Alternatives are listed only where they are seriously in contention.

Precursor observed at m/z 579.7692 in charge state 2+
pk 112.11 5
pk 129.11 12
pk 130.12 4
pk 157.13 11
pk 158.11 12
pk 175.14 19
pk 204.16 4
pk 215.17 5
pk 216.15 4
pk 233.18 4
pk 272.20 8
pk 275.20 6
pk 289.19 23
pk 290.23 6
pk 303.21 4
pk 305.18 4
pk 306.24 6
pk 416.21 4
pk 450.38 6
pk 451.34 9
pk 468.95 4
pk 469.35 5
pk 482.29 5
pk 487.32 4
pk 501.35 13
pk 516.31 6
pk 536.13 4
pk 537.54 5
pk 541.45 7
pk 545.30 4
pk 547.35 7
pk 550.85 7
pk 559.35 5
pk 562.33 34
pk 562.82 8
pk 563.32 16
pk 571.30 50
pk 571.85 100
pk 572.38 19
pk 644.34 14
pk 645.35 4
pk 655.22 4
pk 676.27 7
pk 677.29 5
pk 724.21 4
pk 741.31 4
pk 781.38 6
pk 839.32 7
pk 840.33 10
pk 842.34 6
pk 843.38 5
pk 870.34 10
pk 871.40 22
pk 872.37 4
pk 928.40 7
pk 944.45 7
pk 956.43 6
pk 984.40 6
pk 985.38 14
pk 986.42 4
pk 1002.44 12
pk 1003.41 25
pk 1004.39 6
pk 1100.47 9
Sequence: RYYGGGSEGGR
Estimated confidence: 99%
Mods: none; Error: +2.1 ppm; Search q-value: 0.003; Protein match: Heterogeneous nuclear ribonucleoprotein L (HNRNPL, P14866); Measured neutral mass: 1157.524 Da
Annotated peaks:
ion	m/z
y1	175.14
y3	289.19
y6	562.33
y8	676.27
y9	839.32
y10	1002.44
b7	741.31
b8	870.34
y1-H2O	157.13
y1-NH3	158.11
y2-NH3	215.17
y3-NH3	272.20
y5-H2O	487.32
y6-NH3	545.30
y10-NH3	985.38
b2-NH3	303.21
a1	129.11
a10	956.43
y10-NH3 13C	986.42

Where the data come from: This sample is of Homo sapiens origin. Proteolysis: trypsin. MS2 spectra: HCD, acquired on Orbitrap Fusion Lumos. MS2 resolution: low (0.5 m/z tolerance).